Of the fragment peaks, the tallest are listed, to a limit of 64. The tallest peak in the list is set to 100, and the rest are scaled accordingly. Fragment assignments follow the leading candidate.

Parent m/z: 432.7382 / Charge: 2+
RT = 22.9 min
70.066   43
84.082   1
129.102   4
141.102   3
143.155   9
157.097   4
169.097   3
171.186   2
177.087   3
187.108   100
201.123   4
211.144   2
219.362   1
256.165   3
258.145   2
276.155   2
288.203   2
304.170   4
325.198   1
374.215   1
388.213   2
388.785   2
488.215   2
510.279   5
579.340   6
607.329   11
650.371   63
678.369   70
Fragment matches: y2 187.108 | y3 258.145 | b2 169.097 | b3 325.198 | b5 510.279 | b6 607.329 | b6²⁺ 304.170 | b7 678.369 | b8²⁺ 388.213 | a2 141.102 | a6 579.340 | a7 650.371 | imm. P 70.066
Likeliest peptide: APRQGPAPA
Posterior probability: 0.99
Molecular formula: C37H61N13O11
Monoisotopic mass: 863.4613 Da
Mass error: +0.6 ppm
Matched intensity: 88%
Cleavages seen: 6 of 8
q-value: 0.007
Species: Homo sapiens
Order taken from the database: A1-P2, Q4-G5

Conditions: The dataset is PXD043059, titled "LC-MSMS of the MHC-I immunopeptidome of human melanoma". Sample organism: Homo sapiens. Conditions of this sample: extract: MHC class I immunoprecipitated peptides. No enzymatic digestion preceded the measurement of these peptides. Data were collected on orbitrap.